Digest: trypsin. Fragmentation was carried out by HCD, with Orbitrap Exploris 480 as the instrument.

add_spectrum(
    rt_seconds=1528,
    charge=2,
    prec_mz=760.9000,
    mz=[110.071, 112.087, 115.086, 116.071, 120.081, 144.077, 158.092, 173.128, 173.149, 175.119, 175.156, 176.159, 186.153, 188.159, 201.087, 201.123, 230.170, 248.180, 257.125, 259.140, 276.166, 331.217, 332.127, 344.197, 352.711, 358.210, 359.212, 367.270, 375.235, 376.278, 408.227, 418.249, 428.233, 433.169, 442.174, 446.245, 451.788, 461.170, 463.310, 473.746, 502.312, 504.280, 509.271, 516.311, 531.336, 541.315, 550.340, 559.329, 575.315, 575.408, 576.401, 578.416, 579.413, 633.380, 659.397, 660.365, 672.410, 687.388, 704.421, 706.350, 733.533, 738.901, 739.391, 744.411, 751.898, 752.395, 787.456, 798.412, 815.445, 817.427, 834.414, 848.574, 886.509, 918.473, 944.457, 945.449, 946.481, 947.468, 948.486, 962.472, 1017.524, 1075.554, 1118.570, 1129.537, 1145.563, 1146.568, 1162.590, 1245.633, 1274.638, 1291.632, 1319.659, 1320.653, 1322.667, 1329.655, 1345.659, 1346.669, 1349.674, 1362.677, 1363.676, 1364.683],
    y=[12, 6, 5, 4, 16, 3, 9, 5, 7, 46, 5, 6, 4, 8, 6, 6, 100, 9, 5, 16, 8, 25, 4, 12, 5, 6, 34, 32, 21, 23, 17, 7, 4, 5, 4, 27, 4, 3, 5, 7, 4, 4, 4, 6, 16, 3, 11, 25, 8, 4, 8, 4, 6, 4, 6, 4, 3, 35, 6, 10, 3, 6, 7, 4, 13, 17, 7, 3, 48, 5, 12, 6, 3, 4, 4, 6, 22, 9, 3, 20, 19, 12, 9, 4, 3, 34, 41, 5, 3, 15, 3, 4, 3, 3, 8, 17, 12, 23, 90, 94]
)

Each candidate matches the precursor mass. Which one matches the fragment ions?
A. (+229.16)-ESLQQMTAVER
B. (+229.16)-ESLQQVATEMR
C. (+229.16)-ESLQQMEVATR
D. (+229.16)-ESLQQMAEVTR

Answer: D, (+229.16)-ESLQQMAEVTR. b and y ions matched: 15 for A, 12 for B, 16 for C and 19 for D.

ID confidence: 0.99
What each peak is:
y1+	175.119
y2+	276.166
y3+	375.235
y4+	504.280
y5+	575.315
y6+	706.350
y7+	834.414
y8+	962.472
y9+	1075.554
y10+	1162.590
b1+	359.212
b2+	446.245
b3+	559.329
b4+	687.388
b5+	815.445
b6+	946.481
b7+	1017.524
b8+	1146.568
b9+	1245.633
y1-NH3+	158.092
y2-NH3+	259.140
y3-NH3+	358.210
y8-H2O+	944.457
y8-NH3+	945.449
y10-NH3+	1145.563
b2-H2O+	428.233
b3-H2O+	541.315
b5-NH3+	798.412
b8-NH3+	1129.537
b10-NH3+	1329.655
a1+	331.217
a2+	418.249
a3+	531.336
a5+	787.456
a8+	1118.570
prec-H2O++	751.898
int(SL-CO)	173.128
int(AE)	201.087
int(SL)	201.123
int(QQ)	257.125
int(MAE)	332.127
imm(R-NH3)	112.087
tag ion	230.170
prec-H2O++ iso1	752.395